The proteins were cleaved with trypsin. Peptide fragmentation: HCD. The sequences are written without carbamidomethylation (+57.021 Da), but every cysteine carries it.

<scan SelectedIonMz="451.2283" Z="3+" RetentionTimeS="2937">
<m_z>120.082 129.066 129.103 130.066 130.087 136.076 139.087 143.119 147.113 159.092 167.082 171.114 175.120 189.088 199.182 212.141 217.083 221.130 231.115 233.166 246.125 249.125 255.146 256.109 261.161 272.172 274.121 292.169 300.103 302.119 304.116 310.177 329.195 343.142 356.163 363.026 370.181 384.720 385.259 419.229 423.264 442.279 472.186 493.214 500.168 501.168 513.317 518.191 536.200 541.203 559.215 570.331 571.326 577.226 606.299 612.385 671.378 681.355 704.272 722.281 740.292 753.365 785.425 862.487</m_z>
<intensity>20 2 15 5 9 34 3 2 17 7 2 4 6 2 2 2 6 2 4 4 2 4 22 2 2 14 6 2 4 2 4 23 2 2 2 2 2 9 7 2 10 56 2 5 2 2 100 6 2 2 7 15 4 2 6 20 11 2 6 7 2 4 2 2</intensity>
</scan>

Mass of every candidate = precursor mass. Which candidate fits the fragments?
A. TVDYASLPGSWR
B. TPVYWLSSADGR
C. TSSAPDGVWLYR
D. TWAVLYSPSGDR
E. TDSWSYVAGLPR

The answer is E, TDSWSYVAGLPR. The number of matched b and y ions is 1 for A, 1 for B, 2 for C, 2 for D and 11 for E.

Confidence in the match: 99%
Matched peaks: 513.317 y5, 442.279 y4, 136.076 imm(Y), 255.146 y2-NH3, 612.385 y6, 272.172 y2, 559.215 b5-H2O, 159.092 imm(W), 722.281 b6-H2O, 385.259 y3, 175.120 y1, 274.121 internal SW, 217.083 b2, 171.114 internal VA, 304.116 b3, 246.125 internal SW-CO, 256.109 internal SW-H2O, 472.186 b4-H2O, 740.292 b6, 143.119 internal VA-CO, 129.066 internal AG, 862.487 y8, 189.088 a2, 577.226 b5